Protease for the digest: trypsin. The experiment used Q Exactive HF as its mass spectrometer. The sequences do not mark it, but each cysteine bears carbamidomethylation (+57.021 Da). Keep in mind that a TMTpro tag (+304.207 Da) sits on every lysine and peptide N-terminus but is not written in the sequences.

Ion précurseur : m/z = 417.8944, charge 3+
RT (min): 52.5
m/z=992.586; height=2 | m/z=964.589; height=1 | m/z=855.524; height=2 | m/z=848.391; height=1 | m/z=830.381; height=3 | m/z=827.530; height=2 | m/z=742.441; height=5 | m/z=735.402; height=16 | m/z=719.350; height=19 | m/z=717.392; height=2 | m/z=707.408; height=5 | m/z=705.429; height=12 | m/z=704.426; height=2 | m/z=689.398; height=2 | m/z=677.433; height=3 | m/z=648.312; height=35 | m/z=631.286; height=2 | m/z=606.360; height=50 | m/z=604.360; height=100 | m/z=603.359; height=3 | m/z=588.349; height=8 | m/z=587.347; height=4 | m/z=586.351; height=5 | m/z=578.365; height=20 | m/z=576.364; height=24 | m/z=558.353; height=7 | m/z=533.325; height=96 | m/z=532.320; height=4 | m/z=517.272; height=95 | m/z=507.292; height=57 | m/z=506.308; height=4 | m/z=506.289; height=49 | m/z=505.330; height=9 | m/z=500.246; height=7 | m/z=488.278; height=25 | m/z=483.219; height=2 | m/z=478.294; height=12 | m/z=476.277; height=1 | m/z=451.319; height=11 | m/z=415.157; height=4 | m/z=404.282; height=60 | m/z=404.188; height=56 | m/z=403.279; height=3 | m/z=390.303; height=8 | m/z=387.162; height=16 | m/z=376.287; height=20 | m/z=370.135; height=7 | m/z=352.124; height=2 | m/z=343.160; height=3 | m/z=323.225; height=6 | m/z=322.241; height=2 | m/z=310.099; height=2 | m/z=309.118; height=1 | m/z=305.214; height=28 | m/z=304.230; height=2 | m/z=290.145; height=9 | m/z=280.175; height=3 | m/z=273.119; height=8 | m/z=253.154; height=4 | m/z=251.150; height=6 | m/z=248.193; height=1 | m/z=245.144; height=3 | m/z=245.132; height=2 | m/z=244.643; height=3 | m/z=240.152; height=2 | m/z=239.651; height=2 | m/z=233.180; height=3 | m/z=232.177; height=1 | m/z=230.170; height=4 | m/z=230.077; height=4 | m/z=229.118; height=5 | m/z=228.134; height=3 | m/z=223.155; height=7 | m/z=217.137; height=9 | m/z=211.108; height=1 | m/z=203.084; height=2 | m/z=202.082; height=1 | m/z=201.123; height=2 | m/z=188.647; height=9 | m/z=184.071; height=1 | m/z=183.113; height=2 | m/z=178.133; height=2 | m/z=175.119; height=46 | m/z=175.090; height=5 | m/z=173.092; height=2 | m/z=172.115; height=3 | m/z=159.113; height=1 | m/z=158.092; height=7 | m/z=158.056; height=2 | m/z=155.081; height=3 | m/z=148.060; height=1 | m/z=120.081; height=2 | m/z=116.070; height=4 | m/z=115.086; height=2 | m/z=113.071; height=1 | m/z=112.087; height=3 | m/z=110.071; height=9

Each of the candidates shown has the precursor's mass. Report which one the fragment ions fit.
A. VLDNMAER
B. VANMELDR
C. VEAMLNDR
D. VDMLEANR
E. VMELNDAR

Selected: C, VEAMLNDR.

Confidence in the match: 0.99
Matched peaks:
* 175.119 = y_1
* 290.145 = y_2
* 404.188 = y_3
* 517.272 = y_4
* 648.312 = y_5
* 719.350 = y_6
* 848.391 = y_7
* 404.282 = b_1
* 533.325 = b_2
* 604.360 = b_3
* 735.402 = b_4
* 158.092 = y_1-NH3
* 273.119 = y_2-NH3
* 387.162 = y_3-NH3
* 500.246 = y_4-NH3
* 631.286 = y_5-NH3
* 830.381 = y_7-H2O
* 586.351 = b_3-H2O
* 717.392 = b_4-H2O
* 376.287 = a_1
* 505.330 = a_2
* 576.364 = a_3
* 707.408 = a_4
* 175.090 = internal AM-CO
* 202.082 = internal ND-CO
* 203.084 = internal AM
* 217.137 = internal ML-CO
* 228.134 = internal LN
* 230.077 = internal ND
* 245.132 = internal ML
* 343.160 = internal LND
* 112.087 = immonium R-NH3
* 305.214 = tag ion